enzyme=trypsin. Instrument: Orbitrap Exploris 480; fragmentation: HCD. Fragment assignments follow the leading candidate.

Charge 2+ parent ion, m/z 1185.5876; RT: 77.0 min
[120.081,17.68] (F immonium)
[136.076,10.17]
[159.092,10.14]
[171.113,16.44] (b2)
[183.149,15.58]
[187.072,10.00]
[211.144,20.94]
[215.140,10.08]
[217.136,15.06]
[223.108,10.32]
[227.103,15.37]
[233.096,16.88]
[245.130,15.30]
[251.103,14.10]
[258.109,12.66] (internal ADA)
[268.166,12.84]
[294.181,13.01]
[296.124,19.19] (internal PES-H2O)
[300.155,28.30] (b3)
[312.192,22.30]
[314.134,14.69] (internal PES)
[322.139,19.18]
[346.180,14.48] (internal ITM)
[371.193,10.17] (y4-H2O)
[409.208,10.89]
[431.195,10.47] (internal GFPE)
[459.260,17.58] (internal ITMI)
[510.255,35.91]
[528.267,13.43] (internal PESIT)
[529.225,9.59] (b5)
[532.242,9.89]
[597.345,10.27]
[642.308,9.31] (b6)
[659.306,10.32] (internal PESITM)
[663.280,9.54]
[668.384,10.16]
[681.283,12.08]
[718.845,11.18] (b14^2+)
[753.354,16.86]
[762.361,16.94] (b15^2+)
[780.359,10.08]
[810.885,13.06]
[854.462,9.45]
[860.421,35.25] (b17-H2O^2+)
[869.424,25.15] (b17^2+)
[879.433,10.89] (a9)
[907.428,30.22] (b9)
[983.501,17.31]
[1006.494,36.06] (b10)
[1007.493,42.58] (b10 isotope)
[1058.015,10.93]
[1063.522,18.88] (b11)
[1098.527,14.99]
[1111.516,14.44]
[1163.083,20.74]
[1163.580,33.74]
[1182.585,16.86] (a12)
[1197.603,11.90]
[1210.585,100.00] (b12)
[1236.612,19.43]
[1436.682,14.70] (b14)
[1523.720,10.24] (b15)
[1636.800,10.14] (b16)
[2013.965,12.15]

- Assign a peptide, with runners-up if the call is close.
  VAENDLAGHVGFPESITMIADAL
Certainty: 99%